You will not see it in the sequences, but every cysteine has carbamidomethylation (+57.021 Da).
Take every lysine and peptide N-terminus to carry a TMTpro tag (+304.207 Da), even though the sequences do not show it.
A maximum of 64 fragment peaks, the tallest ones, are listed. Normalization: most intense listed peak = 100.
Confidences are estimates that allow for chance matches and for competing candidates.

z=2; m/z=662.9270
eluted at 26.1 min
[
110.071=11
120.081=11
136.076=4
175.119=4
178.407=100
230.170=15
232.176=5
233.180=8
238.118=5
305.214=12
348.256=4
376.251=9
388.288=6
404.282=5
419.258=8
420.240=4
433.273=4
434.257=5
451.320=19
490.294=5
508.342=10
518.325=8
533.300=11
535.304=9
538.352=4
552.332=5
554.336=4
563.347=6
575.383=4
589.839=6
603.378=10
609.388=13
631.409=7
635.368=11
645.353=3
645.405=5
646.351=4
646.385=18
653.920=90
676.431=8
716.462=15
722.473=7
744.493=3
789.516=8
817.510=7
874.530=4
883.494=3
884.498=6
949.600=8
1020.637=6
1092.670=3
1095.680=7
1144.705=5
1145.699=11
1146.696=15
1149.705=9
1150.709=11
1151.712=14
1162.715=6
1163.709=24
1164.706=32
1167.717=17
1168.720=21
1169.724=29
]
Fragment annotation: y1+ +K = 451.32, y7+ = 949.60, b1+ +A = 376.25, b2+ +G = 433.27, b3+ +G = 490.29, b7+ = 874.53, a1+ = 348.26, precursor-H2O++ = 653.92, whole tag = 305.21
Sequences that fit:
1) AGGAVLTK (55%)
2) other (45%)
Precursor neutral mass: 1323.839 Da

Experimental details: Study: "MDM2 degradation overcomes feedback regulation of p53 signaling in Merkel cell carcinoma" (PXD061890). The sample was obtained from Homo sapiens. Digestion: trypsin. Fragmentation was carried out by HCD, with Orbitrap Fusion Lumos as the instrument.